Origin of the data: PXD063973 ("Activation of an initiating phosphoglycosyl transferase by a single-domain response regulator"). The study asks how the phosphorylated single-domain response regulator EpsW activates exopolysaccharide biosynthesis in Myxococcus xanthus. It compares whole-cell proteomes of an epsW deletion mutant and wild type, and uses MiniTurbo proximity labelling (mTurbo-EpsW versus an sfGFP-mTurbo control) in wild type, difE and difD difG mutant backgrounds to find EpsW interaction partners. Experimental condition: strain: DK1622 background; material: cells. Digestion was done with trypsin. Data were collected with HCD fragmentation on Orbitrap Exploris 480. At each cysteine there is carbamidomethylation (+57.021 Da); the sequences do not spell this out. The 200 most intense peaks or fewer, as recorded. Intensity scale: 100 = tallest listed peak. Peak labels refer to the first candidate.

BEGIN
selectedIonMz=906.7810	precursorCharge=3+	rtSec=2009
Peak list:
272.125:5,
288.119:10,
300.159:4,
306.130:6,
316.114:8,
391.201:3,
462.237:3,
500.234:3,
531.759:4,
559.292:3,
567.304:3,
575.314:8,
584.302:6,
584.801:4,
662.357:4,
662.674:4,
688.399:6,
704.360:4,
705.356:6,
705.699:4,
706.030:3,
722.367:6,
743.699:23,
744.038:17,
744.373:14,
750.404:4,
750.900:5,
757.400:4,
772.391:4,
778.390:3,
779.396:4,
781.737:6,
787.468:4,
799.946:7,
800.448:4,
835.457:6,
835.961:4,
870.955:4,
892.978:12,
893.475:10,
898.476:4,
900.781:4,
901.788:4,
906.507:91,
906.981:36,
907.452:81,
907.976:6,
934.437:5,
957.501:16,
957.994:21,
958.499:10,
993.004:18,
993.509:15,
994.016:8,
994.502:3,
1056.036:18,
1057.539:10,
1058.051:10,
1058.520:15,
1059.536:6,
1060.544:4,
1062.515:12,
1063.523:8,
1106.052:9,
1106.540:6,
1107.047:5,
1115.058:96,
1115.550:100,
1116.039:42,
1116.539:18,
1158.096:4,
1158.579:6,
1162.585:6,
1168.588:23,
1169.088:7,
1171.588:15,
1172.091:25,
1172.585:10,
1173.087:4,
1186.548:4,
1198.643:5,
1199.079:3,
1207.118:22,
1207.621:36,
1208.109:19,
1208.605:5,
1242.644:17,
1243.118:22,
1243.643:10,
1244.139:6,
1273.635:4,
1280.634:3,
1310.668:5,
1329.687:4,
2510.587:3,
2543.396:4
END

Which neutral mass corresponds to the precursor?
2717.321 Da, from (m/z − 1.00728) × 3.

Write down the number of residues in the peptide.
Number of residues: 26.

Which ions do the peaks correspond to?
306.13 y3 +AES, 722.37 b6, 934.44 b8 +PD, 1062.52 b10 +GA, 531.76 b10++, 750.40 b14++, 799.95 b15++ +V, 835.46 b16++ +A, 892.98 b17++ +D, 957.50 b18++ +E, 993.00 b19++ +A, 1057.54 b20++ +E, 1115.06 b21++ +D, 1171.59 b22++ +L, 1207.12 b23++ +A, 1242.64 b24++ +A, 288.12 y3-H2O, 704.36 b6-H2O, 705.36 b6-NH3, 1106.05 b21-H2O++, 1162.59 b22-H2O++, 900.78 p-H2O+++, 272.13 internal AAE, 316.11 internal ADE, 750.90 b14++ iso1, 800.45 b15++ iso1, 835.96 b16++ iso1, 893.48 b17++ iso1, 993.51 b19++ iso1, 994.02 b19++ iso2, 1063.52 b10 iso1, 1115.55 b21++ iso1, 1172.09 b22++ iso1, 1172.59 b22++ iso2, 1173.09 b22++ iso3, 1207.62 b23++ iso1

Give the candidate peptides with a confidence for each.
LKEYSTPDGAPLKVVADEAEDLAAES
Probability: 99%